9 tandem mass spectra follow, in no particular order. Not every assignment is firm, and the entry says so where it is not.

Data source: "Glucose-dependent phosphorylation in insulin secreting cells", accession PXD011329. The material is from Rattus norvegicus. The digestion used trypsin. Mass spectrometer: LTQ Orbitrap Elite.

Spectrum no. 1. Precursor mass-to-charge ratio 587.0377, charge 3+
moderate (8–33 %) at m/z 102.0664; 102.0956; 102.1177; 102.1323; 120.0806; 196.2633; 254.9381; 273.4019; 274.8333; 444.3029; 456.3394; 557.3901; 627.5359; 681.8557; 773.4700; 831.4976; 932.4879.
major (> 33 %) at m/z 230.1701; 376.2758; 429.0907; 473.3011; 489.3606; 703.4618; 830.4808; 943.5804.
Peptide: [TMT6plex]-ILTTDGLIDVIK[TMT6plex] - 99%
Precursor mass error: +0.2 ppm
Explained intensity: 56%
Source protein: Mitochondrial ribosomal protein S21 (Predicted), isoform CRA_a (Mrps21, F7FNX8)
Fragment ions:
230.17	whole tag
376.28	y1
456.34	b2
489.36	y2
557.39	b3
703.46	y4
773.47	b5
830.48	b6
943.58	b7

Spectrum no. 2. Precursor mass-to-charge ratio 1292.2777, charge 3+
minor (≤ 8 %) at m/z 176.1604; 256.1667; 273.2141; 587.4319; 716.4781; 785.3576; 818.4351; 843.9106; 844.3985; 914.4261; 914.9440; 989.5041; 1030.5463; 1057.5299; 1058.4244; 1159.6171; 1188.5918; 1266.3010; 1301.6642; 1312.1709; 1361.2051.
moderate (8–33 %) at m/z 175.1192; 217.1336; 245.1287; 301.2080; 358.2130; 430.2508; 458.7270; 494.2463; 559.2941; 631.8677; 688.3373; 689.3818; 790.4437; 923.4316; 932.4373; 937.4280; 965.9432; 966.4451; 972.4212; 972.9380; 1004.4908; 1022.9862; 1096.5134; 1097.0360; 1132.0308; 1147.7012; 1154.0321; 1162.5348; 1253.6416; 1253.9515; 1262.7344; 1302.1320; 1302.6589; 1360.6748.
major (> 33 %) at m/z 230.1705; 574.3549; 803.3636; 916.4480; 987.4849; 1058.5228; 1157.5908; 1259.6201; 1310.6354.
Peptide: [TMT6plex]-AEEEDLAAVPFLAS[Phospho]DNEEEEDDK[TMT6plex]GSTGSLIR - 99%
Precursor mass error: +0.7 ppm
Explained intensity: 69%
Source protein: E3 ubiquitin-protein ligase HERC2 (Herc2, A0A0G2JUC9)
Fragment ions:
175.12	y1
217.13	PF-CO internal
230.17	whole tag
245.13	PF internal
256.17	LAA internal
273.21	a1
301.21	b1
358.21	y7-H2O^2
430.25	b2
559.29	b3
574.35	y9^2
631.87	y10^2
688.34	b4
689.38	y11^2
785.36	b5-H2O
790.44	y8
803.36	b5
916.45	b6
987.48	b7
1004.49	y16^2
1058.52	b8
1096.51	y18-H3PO4^2
1132.03	y19-H3PO4^2
1147.70	y9
1157.59	b9
1259.62	prec-H3PO4^3
1262.73	y10
1310.64	y22-H3PO4^2

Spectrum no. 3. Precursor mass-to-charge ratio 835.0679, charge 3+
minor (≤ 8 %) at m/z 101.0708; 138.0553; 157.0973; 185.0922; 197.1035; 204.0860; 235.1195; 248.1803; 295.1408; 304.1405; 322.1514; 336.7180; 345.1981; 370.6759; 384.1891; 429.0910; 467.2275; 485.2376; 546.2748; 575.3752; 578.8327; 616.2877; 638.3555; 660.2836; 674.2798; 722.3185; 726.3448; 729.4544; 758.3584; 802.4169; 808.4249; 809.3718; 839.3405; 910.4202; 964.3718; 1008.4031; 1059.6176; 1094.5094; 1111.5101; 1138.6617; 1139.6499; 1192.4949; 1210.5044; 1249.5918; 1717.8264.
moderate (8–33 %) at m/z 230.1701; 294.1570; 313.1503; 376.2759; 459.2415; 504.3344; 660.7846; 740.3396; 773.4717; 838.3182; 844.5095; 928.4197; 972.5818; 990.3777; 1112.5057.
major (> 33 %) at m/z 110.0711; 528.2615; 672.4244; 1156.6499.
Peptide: [TMT6plex]-DNS[Phospho]PDSTPSHPSQATPAQK[TMT6plex] - 95%
Precursor mass error: +1.0 ppm
Explained intensity: 78%
Source protein: Ankyrin repeat domain 12 (Ankrd12, D3ZCH1)
Fragment ions:
101.07	Imm-Q
110.07	Imm-H
157.10	PS-CO internal
185.09	PS internal
230.17	whole tag
235.12	HP internal
295.14	PSQ-H2O internal
304.14	PSH-H2O internal
313.15	PSQ internal
322.15	PSH internal
336.72	y4^2
345.20	b1
376.28	y1
384.19	PSQA internal
459.24	b2
485.24	PSQAT internal
504.33	y2
528.26	b3-H3PO4
575.38	y3
578.83	y9^2
638.36	y10-H2O^2
672.42	y4
674.28	b10^2
740.34	b5-H3PO4
773.47	y5
802.42	prec-H3PO4^3
838.32	b5
844.51	y6
928.42	b7-H3PO4
972.58	y7
1008.40	b7-H2O
1059.62	y8
1112.51	b9-H3PO4
1138.66	y9-H2O
1156.65	y9
1192.49	b9-H2O
1210.50	b9

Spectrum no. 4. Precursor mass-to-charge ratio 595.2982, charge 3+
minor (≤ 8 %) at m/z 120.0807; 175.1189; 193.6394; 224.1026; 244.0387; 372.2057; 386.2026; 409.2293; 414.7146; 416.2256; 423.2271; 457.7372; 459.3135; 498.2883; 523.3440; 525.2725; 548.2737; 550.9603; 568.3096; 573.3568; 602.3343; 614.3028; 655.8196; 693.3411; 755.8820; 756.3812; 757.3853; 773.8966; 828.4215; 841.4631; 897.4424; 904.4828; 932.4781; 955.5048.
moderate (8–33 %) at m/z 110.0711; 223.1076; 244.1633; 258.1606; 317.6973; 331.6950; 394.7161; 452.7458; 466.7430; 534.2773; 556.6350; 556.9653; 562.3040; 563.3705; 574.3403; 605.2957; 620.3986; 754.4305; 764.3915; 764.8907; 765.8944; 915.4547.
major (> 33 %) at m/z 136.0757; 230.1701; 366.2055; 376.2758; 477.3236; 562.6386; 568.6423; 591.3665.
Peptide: [TMT6plex]-REFS[Phospho]GGSYNTK[TMT6plex] - 99%
Precursor mass error: +1.1 ppm
Explained intensity: 56%
Source protein: Serine/threonine-protein kinase MRCK alpha (Cdc42bpa, O54874)
Fragment ions:
120.08	Imm-F
136.08	Imm-Y
193.64	b1^2
230.17	whole tag
258.16	b2^2
331.70	b3^2
366.21	b4-H3PO4^2
376.28	y1
394.72	b5-H3PO4^2
423.23	b6-H3PO4^2
459.31	y2-H2O
466.74	b7-H3PO4^2
477.32	y2
498.29	b2-NH3
548.27	b8-H3PO4^2
562.64	prec-H3PO4^3
573.36	y3-H2O
574.34	y3-NH3
591.37	y3
605.30	b9-H3PO4^2
655.82	b10-H3PO4^2
754.43	y4
841.46	y5
932.48	b7-H3PO4
955.50	y7

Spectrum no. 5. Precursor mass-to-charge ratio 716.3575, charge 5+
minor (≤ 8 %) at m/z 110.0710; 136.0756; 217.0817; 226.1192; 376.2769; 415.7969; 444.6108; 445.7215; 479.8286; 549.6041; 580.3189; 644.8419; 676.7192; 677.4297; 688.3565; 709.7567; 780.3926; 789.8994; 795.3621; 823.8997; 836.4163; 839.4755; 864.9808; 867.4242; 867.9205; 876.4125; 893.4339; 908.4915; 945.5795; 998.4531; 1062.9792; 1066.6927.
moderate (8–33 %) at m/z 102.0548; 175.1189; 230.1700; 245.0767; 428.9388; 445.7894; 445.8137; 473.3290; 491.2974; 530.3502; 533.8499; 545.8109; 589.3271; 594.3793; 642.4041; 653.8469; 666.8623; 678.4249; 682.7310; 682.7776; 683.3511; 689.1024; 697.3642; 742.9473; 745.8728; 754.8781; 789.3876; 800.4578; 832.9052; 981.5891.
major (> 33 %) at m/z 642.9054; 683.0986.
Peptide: [TMT6plex]-K[TMT6plex]AESSESESDS[Phospho]SSEDEAPQTQK[TMT6plex]PK[TMT6plex] - 45% or [TMT6plex]-K[TMT6plex]AESSESES[Phospho]DSSSEDEAPQTQK[TMT6plex]PK[TMT6plex] - 20% or [TMT6plex]-K[TMT6plex]AESSESESDSS[Phospho]SEDEAPQTQK[TMT6plex]PK[TMT6plex] - 15% or [TMT6plex]-K[TMT6plex]AESSES[Phospho]ESDSSSEDEAPQTQK[TMT6plex]PK[TMT6plex] - 10%
Source protein: Nucleolar and coiled-body phosphoprotein 1 (Nolc1, P41777)
Fragment ions (best match):
102.05	Imm-E
217.08	ES internal
226.12	PQ internal
230.17	whole tag
245.08	ED internal
376.28	y1
415.80	y3^2
428.94	y7^3
473.33	y2
479.83	y4^2
530.35	y5^2
545.81	b6^2
580.32	b7-H2O^2
589.33	b7^2
594.38	y6^2
642.91	y7^2
644.84	b8-H2O^2
653.85	b8^2
678.42	y8^2
688.36	b9-H2O^2
697.36	b9^2
742.95	y9^2
745.87	b10-H2O^2
754.88	b10^2
789.39	b11-H3PO4^2
800.46	y10^2
832.91	b12-H3PO4^2
864.98	y11^2
876.41	b13-H3PO4^2
908.49	y12^2
998.45	b15-H3PO4^2
1062.98	b16-H3PO4^2

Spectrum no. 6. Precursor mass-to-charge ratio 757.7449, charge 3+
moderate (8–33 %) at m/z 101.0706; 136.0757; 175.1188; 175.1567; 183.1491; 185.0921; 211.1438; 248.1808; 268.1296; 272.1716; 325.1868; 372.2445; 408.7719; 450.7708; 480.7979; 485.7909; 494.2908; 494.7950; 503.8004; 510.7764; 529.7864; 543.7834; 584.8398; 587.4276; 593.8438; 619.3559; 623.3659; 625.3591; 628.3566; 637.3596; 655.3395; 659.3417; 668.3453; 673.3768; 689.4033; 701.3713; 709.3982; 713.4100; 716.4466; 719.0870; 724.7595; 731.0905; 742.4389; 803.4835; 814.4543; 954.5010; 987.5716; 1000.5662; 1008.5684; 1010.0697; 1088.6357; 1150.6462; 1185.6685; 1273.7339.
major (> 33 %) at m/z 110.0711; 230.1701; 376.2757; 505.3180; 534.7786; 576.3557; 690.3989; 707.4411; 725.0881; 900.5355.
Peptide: [TMT6plex]-K[TMT6plex]SS[Phospho]TGSPTSPINAEK[TMT6plex] - 55% or [TMT6plex]-K[TMT6plex]SSTGS[Phospho]PTSPINAEK[TMT6plex] - 25% or [TMT6plex]-K[TMT6plex]S[Phospho]STGSPTSPINAEK[TMT6plex] - 15%
Fragment ions (best match):
183.15	PI-CO internal
185.09	SP internal
211.14	PI internal
230.17	whole tag
325.19	PIN internal
372.24	b3-H3PO4^2
376.28	y1
450.77	y6^2
494.29	y7^2
494.80	b6-H3PO4^2
505.32	y2
534.78	b6-H2O^2
543.78	b6^2
576.36	y3
587.43	b1
593.84	b8-H3PO4^2
637.36	b9-H3PO4^2
673.38	y4-NH3
690.40	y4
725.09	prec-H3PO4^3
803.48	y5
900.54	y6
987.57	y7
1185.67	y9

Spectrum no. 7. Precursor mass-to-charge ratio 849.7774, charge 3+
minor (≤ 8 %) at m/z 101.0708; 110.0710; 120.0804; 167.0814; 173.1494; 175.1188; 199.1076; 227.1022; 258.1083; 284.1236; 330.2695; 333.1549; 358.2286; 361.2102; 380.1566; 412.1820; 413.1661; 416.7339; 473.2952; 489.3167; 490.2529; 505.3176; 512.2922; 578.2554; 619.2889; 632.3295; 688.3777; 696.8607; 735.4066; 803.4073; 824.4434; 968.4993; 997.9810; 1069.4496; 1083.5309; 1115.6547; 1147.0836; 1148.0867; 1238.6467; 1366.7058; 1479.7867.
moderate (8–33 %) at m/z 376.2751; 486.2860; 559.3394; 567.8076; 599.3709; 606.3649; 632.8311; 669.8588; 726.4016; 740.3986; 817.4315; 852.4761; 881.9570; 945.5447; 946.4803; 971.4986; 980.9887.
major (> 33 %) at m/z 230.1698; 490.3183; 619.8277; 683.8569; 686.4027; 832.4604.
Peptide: [TMT6plex]-QQLSPS[Phospho]PGQEAGILPETEK[TMT6plex] - 98%
Precursor mass error: +2.7 ppm
Explained intensity: 35%
Source protein: Cytoplasmic polyadenylation element binding protein 4 (Cpeb4, A0A0G2K3Y6)
Fragment ions:
101.07	Imm-Q
230.17	whole tag
258.11	EAG internal
358.23	b1
376.28	y1
412.18	PGQE internal
416.73	y5^2
486.29	b2
505.32	y2
599.37	b3
606.36	y3
686.40	b4
735.41	y4
832.46	y5
852.48	b6-H3PO4
945.54	y6
1115.65	y8

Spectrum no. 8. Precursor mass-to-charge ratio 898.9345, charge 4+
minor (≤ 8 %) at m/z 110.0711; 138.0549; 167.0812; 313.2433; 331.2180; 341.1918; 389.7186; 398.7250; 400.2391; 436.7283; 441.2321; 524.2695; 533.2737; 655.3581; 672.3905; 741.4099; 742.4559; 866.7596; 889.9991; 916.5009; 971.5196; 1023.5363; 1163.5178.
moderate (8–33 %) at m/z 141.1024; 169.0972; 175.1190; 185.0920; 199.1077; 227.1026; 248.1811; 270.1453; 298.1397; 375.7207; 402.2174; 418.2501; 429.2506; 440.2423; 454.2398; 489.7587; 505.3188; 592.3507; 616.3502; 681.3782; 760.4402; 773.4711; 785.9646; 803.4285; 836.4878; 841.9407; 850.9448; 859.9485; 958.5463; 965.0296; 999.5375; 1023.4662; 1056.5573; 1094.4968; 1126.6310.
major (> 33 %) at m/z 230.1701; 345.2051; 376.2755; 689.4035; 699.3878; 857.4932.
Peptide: [TMT6plex]-TSPTT[Phospho]PEASTTNS[Phospho]PC[Carbamidomethyl]TSK[TMT6plex]PATPAPSEK[TMT6plex] - 90% or [TMT6plex]-TSPTT[Phospho]PEAS[Phospho]TTNSPC[Carbamidomethyl]TSK[TMT6plex]PATPAPSEK[TMT6plex] - 5%
Precursor mass error: +1.8 ppm
Explained intensity: 74%
Fragment ions (best match):
141.10	PA-CO internal
167.08	SP-H2O internal
169.10	PA internal
185.09	SP internal
199.11	PT internal
227.10	PE internal
230.17	whole tag
270.15	PAT internal
298.14	PEA internal
331.22	b1
345.21	y4^2
376.28	y1
400.24	b2-H2O
418.25	b2
429.25	y6^2
505.32	y2
592.35	y3
616.35	b4
689.40	y4
699.39	b5-H3PO4
760.44	y5
785.96	y11^2
803.43	PC[Carbamidomethyl]TSK[TMT6plex] internal
836.49	y12^2
857.49	y6
916.50	y13^2
958.55	y7
965.03	y14^2
999.54	y15-H3PO4^2
1023.47	b7
1056.56	y16-H3PO4^2
1094.50	b8
1126.63	y9
1163.52	b9-H2O

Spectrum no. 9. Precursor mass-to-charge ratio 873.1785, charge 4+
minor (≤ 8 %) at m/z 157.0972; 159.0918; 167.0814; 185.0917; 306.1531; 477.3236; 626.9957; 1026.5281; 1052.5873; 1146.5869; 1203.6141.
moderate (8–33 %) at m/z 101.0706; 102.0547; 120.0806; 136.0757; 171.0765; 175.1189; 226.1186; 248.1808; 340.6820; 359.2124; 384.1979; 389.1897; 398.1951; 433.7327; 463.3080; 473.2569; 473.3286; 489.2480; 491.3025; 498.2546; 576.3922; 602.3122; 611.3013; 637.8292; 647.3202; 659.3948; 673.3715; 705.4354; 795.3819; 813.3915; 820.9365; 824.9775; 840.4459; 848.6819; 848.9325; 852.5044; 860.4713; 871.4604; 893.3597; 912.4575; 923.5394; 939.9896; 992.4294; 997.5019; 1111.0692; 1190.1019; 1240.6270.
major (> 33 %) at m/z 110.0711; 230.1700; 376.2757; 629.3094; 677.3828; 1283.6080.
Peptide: [TMT6plex]-ENSS[Phospho]PSVTSANLDHTK[TMT6plex]PC[Carbamidomethyl]WYWDK[TMT6plex] - 55% or [TMT6plex]-ENSSPS[Phospho]VTSANLDHTK[TMT6plex]PC[Carbamidomethyl]WYWDK[TMT6plex] - 20% or [TMT6plex]-ENS[Phospho]SPSVTSANLDHTK[TMT6plex]PC[Carbamidomethyl]WYWDK[TMT6plex] - 20%
Source protein: Cyclin-K (Ccnk, A1L1L5)
Fragment ions (best match):
102.05	Imm-E
110.07	Imm-H
136.08	Imm-Y
157.10	PS-CO internal
159.09	Imm-W
167.08	PS-H2O internal
185.09	PS internal
230.17	whole tag
359.21	b1
376.28	y1
473.26	b2
491.30	y2
627.00	y10^3
629.31	b4-H3PO4
677.38	y3
813.39	b6-H3PO4
820.94	y8^2
840.45	y4
848.68	prec-H3PO4^4
848.93	prec-H3PO4^4 isotope
871.46	y9^2
893.36	b6-H2O
912.46	b7-H3PO4
939.99	y10^2
992.43	b7-H2O
997.50	y11^2
1026.53	y5
1111.07	y13^2
1146.59	y14^2
1190.10	y15^2
1240.63	y16^2
1283.61	y7